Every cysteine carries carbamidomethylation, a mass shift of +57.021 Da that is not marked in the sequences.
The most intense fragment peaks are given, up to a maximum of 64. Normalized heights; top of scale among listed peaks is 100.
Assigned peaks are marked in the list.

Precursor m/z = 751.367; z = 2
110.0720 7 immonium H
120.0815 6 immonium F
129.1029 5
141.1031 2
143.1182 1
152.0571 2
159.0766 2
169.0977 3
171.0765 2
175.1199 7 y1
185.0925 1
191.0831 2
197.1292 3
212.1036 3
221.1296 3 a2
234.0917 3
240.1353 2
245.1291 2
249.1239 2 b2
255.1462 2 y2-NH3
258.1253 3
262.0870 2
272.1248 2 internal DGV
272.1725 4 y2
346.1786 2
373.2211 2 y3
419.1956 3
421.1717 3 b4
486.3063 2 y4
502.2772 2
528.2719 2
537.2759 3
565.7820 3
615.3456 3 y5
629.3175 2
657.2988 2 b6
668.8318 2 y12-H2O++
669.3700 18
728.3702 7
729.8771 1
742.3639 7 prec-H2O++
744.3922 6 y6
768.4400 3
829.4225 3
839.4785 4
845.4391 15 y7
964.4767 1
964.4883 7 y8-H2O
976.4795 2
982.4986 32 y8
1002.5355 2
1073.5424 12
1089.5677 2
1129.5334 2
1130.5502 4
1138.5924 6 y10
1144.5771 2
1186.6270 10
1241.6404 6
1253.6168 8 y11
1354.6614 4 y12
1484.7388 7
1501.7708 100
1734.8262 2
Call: FTDGVHTEELTPR
Estimated confidence: confident, 99%
Mods: none
Backbone bonds with an ion: 12 of 12
Protein: Tetratricopeptide repeat protein 38 (SRIMR7_06515, A0ABY3YVW4)
Neutral mass: 1500.719 Da
Order not fixed by the main ion series: none

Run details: Organism: Streptomyces rimosus subsp. rimosus. The sample: material: cells. Digest: trypsin. The instrument was Q Exactive HF. Fragments with a clear isotope pattern were recalculated as singly charged ions.